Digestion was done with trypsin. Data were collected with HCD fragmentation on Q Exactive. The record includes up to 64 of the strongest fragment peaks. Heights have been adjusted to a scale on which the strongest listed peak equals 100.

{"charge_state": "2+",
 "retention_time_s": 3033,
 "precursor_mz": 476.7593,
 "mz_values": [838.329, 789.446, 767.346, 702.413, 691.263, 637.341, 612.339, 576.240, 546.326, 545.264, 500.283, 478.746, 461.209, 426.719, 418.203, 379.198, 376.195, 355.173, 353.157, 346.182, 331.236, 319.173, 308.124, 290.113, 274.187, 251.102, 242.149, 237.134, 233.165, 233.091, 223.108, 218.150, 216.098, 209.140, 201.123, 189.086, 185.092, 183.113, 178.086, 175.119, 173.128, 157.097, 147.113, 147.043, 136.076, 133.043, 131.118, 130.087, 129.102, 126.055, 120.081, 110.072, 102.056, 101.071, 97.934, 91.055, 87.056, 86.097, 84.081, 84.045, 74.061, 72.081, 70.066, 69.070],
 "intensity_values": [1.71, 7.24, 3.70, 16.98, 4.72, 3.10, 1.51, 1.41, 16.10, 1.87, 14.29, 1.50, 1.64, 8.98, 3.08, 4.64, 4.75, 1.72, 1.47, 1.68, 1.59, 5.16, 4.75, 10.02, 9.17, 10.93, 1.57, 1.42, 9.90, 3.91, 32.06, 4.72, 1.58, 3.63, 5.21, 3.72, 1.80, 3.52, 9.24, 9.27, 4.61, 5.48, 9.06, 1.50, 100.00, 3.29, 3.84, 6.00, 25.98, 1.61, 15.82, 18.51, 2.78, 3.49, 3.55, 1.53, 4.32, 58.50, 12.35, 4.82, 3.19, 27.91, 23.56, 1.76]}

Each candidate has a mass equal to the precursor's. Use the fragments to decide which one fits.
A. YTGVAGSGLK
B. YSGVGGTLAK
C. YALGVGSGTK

Option B: YSGVGGTLAK.

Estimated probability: 0.99
Assigned peaks: 72.08 [imm V], 74.06 [imm T], 84.08 [imm K-NH3], 86.10 [imm L/I], 129.10 [y1-H2O], 130.09 [y1-NH3], 136.08 [imm Y], 147.11 [y1], 157.10 [internal GV], 201.12 [y2-NH3], 216.10 [internal GGT], 218.15 [y2], 223.11 [a2], 233.09 [b2-H2O], 251.10 [b2], 290.11 [b3-H2O], 308.12 [b3], 331.24 [y3], 546.33 [y6], 702.41 [y8], 789.45 [y9]